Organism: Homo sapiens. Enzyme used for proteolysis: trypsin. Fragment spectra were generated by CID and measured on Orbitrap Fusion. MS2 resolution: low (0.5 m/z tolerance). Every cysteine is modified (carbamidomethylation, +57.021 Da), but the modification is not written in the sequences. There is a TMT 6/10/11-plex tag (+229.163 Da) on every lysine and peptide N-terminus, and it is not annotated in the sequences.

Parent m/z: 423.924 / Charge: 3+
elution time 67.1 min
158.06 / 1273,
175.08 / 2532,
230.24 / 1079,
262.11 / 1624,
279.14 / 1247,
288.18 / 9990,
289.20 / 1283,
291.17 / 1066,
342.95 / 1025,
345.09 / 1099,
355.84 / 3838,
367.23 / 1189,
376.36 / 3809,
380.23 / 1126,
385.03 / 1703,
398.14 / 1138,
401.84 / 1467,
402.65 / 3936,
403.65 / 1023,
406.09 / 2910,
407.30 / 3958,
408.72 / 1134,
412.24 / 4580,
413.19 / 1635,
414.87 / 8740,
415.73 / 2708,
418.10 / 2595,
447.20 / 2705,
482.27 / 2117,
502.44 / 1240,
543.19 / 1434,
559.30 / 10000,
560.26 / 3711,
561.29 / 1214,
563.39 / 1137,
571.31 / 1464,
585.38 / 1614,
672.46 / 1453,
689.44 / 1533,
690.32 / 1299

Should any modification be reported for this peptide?
Negative.

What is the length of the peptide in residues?
7 amino acid residues.

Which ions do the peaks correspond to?
mz,ion
291.17,b3 2+
345.09,b1 or y4 2+
355.84,b4 2+
376.36,y1
412.24,b5 2+
418.10,prec-H2O 3+
447.20,y2
482.27,b2
563.39,b3-H2O
689.44,y4

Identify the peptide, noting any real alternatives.
DHVELAK (confidence 99%)